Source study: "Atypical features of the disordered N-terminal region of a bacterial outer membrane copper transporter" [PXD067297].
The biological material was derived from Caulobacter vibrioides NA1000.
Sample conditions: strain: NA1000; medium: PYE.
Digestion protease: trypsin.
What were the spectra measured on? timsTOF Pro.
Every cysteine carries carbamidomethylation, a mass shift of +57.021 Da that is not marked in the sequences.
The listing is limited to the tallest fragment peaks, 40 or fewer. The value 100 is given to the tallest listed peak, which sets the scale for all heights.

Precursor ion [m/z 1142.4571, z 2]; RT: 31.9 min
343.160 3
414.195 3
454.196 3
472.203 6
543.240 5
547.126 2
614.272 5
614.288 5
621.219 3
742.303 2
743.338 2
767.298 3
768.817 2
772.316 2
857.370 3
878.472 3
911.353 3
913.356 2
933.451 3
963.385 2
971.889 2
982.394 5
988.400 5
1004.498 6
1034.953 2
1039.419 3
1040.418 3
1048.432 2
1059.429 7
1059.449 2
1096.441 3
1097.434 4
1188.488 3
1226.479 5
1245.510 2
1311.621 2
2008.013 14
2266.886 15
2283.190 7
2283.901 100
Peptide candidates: {"AAEAEAAQDMAEGGAGSFEGDHY": "99%"}
Modified residues: none; Chemical formula: C94H134N26O39S; Error: -1.1 ppm; Matched intensity: 62%; Protein match: Large ribosomal subunit protein bL9 (rplI, B8GVN4); Position in protein: 170-192; Precursor neutral mass: 2282.900 Da; Order not shown by the fragments: A1-A4, Q8-D9, G16-S17, F18-Y23
Annotated peaks:
- b(4), 343.160
- b(5)-18, 454.196
- b(5), 472.203
- b(6), 543.240
- b(7), 614.272
- y(6), 767.298
- b(9), 857.370
- y(8), 911.353
- y(9), 982.394
- b(10), 988.400
- y(10), 1039.419
- y(10) isotope, 1040.418
- b(11), 1059.449
- y(11), 1096.441
- b(12), 1188.488
- b(13), 1245.510
- p, 2283.901